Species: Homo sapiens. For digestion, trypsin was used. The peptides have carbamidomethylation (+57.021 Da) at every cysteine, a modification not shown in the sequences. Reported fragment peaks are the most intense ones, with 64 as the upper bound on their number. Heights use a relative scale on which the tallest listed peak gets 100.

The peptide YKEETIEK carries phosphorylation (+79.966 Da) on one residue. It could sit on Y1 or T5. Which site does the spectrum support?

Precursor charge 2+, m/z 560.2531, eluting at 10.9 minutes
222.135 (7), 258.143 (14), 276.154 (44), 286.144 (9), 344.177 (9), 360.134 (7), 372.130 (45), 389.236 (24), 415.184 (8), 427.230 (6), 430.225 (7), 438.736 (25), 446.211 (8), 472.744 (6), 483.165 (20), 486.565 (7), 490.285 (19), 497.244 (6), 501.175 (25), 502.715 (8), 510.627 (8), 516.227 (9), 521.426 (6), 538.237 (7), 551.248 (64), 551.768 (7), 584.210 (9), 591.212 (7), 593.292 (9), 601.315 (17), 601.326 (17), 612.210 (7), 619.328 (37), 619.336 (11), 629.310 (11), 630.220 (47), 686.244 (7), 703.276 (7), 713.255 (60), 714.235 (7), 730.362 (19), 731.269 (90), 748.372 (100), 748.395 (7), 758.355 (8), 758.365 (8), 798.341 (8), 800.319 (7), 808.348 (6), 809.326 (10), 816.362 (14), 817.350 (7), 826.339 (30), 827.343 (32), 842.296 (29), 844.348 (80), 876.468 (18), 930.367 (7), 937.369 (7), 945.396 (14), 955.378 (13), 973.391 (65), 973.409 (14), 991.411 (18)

The position is Y1, as in Y(ph)KEETIEK. On the basis of b2 at 372.130, b4 at 630.220 and y6 at 748.372, the site that fits is Y1, not T5.

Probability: 0.99
Peaks accounted for:
276.154  y2
389.236  y3
490.285  y4
619.328  y5
748.372  y6
876.468  y7
438.736  y7^2+
372.130  b2
501.175  b3
630.220  b4
731.269  b5
844.348  b6
973.391  b7
258.143  y2-H2O
601.315  y5-H2O
730.362  y6-H2O
430.225  y7-NH3^2+
483.165  b3-H2O
612.210  b4-H2O
713.255  b5-H2O
714.235  b5-NH3
826.339  b6-H2O
955.378  b7-H2O
945.396  a7
551.248  precursor-H2O^2+